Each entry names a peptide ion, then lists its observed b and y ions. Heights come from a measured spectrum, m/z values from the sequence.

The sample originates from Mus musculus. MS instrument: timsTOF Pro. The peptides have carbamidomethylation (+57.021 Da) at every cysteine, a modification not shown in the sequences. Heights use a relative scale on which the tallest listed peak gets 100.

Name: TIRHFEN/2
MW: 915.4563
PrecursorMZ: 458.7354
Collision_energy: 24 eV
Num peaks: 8
371.2401 56 b3
409.1718 61 y3
508.2990 70 b4
546.2307 11 y4
655.3674 100 b5
702.3318 45 y5
784.4100 10 b6
815.4158 33 y6

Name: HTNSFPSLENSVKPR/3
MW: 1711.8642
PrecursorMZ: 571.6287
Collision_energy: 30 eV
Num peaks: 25
342.6586 58 b6^2+
350.7086 45 y6^2+
353.1568 50 b3
386.1747 34 b7^2+
400.2667 41 y3
415.2299 49 y7^2+
440.1888 53 b4
471.7720 25 y8^2+
499.3351 58 y4
507.2380 31 b9^2+
563.8144 71 y10^2+
586.3671 43 y5
587.2573 60 b5
637.3486 45 y11^2+
680.8646 35 y12^2+
684.3100 36 b6
700.4100 100 y6
737.8860 57 y13^2+
771.3420 36 b7
788.4099 56 y14^2+
829.4526 96 y7
884.4261 48 b8
942.5367 15 y8
1013.4687 30 b9
1029.5687 66 y9

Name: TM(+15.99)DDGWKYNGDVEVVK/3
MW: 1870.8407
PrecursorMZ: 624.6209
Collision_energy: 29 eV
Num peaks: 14
345.2496 39 y3
573.3607 36 y5
575.8088 52 y10^2+
668.8484 59 y11^2+
697.3591 68 y12^2+
699.7852 47 b12^2+
722.2450 34 b6
745.4091 34 y7
754.8726 42 y13^2+
764.3065 36 b13^2+
812.3861 100 y14^2+
859.4520 25 y8
885.9038 49 y15^2+
1022.5153 14 y9

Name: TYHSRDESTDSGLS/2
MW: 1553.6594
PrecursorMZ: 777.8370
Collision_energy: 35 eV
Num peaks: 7
363.1874 40 y4
402.1772 89 b3
666.2941 95 y7
760.3373 100 b6
889.3799 86 b7
1066.4647 72 y10
1077.4596 77 b9

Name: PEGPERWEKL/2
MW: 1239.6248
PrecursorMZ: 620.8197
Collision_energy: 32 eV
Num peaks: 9
389.2395 91 y3
510.2195 45 b5
666.3206 68 b6
731.4199 92 y5
852.3999 69 b7
860.4625 86 y6
957.5153 100 y7
981.4424 71 b8
1014.5367 69 y8

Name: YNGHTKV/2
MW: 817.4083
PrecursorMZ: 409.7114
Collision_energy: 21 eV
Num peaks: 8
335.1350 35 b3
347.2289 17 y3
472.1939 22 b4
484.2878 54 y4
541.3093 100 y5
573.2416 20 b5
655.3522 94 y6
701.3365 36 b6